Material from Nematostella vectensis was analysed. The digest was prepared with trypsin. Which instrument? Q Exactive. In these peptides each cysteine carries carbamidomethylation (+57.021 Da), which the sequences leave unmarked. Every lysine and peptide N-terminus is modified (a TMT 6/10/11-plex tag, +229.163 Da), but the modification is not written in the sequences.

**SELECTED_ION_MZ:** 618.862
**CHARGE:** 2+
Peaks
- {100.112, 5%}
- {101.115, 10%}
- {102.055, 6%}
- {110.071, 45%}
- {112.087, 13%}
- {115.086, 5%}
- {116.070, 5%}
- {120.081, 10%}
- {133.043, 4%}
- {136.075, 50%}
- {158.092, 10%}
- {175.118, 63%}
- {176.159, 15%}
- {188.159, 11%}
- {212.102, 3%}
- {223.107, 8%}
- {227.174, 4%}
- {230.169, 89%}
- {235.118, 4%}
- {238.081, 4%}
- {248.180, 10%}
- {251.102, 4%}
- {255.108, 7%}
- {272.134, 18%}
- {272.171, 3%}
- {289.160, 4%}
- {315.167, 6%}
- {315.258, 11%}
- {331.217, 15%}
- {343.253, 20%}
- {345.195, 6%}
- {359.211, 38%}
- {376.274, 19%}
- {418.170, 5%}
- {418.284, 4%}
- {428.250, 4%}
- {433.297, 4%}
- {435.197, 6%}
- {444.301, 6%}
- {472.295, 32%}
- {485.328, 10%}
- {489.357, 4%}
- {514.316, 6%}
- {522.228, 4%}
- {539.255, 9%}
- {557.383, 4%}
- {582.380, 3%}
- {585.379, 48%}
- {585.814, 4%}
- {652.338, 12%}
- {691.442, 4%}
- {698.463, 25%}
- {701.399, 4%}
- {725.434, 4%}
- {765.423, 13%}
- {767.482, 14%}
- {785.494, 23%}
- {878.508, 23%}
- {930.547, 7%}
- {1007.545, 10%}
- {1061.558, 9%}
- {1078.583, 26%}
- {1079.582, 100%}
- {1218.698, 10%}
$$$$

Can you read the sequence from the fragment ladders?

The 2+ precursor at m/z 618.862 corresponds to a neutral mass of 1235.709 Da.

For the y series, read from the C-terminus and start from water plus a proton (19.018):
y1 175.118: +156.100 = R
y2 289.160: +114.042 = N
y4 539.255: +250.095 = possibly S + Y
y5 652.338: +113.083 = L/I
y6 765.423: +113.085 = L/I
y7 878.508: +113.085 = L/I
From: last y ion; to: whole peptide (MH+); difference: 358.21 = E with the terminal +229.16

b series, read from the N-terminus, starting from a proton (1.007):
b1 359.211: +358.204 = E with the terminal +229.16
b2 472.295: +113.084 = L/I
b3 585.379: +113.084 = L/I
b4 698.463: +113.084 = L/I
b5 785.494: +87.031 = S
Last b -> MH+ - H2O (whole peptide): 433.21 = a gap (residues unknown)

Given the precursor mass, the b ion at 785.494 and the y ion at 289.160 break bonds that are 163.07 apart: Y

EIIISYNR, calculated mass 1235.708 Da, is the peptide that was matched. Telling L from I takes more than these masses.

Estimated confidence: 99%
Peak annotations: 102.055 -> immonium E; 112.087 -> immonium R-NH3; 136.075 -> immonium Y; 158.092 -> y1-NH3+; 175.118 -> y1+; 223.107 -> int SY-CO; 227.174 -> int II; 230.169 -> tag ion; 251.102 -> int SY; 272.134 -> y2-NH3+; 289.160 -> y2+; 331.217 -> a1+; 359.211 -> b1+; 435.197 -> y3-NH3+; 444.301 -> a2+; 472.295 -> b2+; 522.228 -> y4-NH3+; 539.255 -> y4+; 557.383 -> a3+; 585.379 -> b3+; 652.338 -> y5+; 698.463 -> b4+; 765.423 -> y6+; 767.482 -> b5-H2O+; 785.494 -> b5+; 878.508 -> y7+; 930.547 -> b6-H2O+